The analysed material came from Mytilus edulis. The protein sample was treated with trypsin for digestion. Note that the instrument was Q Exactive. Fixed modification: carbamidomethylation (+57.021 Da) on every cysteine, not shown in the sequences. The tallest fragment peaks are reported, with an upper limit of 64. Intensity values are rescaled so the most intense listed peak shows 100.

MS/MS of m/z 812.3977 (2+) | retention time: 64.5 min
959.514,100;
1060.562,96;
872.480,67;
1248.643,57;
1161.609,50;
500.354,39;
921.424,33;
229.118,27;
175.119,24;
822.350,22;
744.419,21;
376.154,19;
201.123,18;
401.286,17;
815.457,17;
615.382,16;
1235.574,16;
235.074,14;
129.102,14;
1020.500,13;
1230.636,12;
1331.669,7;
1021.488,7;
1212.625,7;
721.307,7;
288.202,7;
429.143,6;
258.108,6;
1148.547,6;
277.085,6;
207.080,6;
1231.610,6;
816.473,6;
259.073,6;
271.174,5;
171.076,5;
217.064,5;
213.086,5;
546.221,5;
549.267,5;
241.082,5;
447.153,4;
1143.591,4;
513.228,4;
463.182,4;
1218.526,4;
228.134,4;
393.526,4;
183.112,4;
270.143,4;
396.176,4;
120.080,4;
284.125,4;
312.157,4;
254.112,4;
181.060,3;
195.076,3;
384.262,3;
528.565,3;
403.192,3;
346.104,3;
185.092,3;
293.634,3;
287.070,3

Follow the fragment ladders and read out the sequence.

Taking the precursor at m/z 812.3977 with its charge of 2+, we get a neutral mass of 1622.781 Da.

Take water plus a proton (19.018) as the start and read the y series from the C-terminus:
y1 175.119: +156.101 = R
y2 288.202: +113.083 = L/I
y3 401.286: +113.084 = L/I
y4 500.354: +99.068 = V
y5 615.382: +115.028 = D
y6 744.419: +129.037 = E
y7 815.457: +71.038 = A
y8 872.480: +57.023 = G
y9 959.514: +87.034 = S
y10 1060.562: +101.048 = T
y11 1161.609: +101.047 = T
y12 1248.643: +87.034 = S
From the end of the y ladder to the whole peptide (MH+): 375.15 = residues left unassigned

For the b series, read from the N-terminus and start from a proton (1.007):
b2 229.118: +228.111 = possibly D + L/I, or E + V, or M + P (order not shown)
b3 376.154: +147.036 = M(+15.99)
b4 463.182: +87.028 = S

Combined: <228.111>M(ox)STTSGAEDVLLR. These steps give only the mass of each gap. Mass does not tell L from I, so L stands for either.

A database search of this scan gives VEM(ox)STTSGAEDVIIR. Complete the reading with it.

VE accounts for the 228.111 gap (calc. 228.111).
The peptide's calculated mass is 1622.782 Da.

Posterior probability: 99%
Peak annotations: y1 175.119, y2 288.202, y3 401.286, y4 500.354, y5 615.382, y6 744.419, y7 815.457, y8 872.480, y9 959.514, y10 1060.562, y11 1161.609, y12 1248.643, b2 229.118, b3 376.154, b4 463.182, y2-NH3 271.174, y3-NH3 384.262, y11-H2O 1143.591, y12-H2O 1230.636, y12-NH3 1231.610, y13-CH4SO 1331.669, b3-CH4SO 312.157, b5-H2O 546.221, a2 201.123, int M(ox)S-CO 207.080, int M(ox)S-H2O 217.064, int M(ox)S 235.074, int GAE 258.108, int EM(ox)-H2O 259.073, int EM(ox) 277.085